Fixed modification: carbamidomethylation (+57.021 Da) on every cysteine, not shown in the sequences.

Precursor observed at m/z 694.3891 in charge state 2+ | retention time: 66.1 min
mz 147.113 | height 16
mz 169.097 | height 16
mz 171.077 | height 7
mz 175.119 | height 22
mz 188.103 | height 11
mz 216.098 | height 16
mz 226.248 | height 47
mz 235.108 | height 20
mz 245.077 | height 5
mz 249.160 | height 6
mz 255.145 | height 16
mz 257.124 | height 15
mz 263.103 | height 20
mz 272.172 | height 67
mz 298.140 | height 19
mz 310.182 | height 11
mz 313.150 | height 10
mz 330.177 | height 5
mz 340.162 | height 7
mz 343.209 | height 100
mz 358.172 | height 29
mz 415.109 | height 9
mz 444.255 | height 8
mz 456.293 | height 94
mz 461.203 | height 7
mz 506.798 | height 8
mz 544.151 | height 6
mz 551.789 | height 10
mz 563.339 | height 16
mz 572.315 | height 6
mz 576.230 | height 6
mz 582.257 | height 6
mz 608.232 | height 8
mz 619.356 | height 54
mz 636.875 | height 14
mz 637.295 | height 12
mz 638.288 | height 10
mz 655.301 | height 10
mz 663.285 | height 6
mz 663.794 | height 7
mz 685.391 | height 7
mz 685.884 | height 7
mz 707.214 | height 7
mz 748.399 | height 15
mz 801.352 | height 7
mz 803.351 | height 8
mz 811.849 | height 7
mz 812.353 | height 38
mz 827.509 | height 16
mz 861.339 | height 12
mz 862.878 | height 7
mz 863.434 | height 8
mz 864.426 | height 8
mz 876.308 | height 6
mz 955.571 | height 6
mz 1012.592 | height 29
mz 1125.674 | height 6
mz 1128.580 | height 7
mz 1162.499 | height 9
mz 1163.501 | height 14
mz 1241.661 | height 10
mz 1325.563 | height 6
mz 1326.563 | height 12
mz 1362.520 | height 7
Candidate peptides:
#1 DFLGQGVRPSALK (0.99)
PTMs: none | Chemical formula: C62H102N18O18 | Precursor mass error: +1.2 ppm | Protein's organism: Arabidopsis thaliana | Measured neutral mass: 1386.764 Da
Annotated peaks:
* 147.113 = y1
* 827.509 = y8
* 955.571 = y9
* 1012.592 = y10
* 506.798 = y10++
* 1125.674 = y11
* 563.339 = y11++
* 636.875 = y12++
* 263.103 = b2
* 1128.580 = b11
* 1241.661 = b12
* 358.172 = b3-H2O
* 235.108 = a2

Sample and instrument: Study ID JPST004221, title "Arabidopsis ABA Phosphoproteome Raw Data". Organism(s): Arabidopsis thaliana. Experimental condition: strain: Col-0; genotype: wild type; material: root; treatment: abscisic acid (ABA); dose: 50 µM; time: 0 min; extract: phosphopeptide enrichment (HAMMOC). For digestion, trypsin was used. Tandem mass spectra were obtained on Q Exactive by means of HCD fragmentation.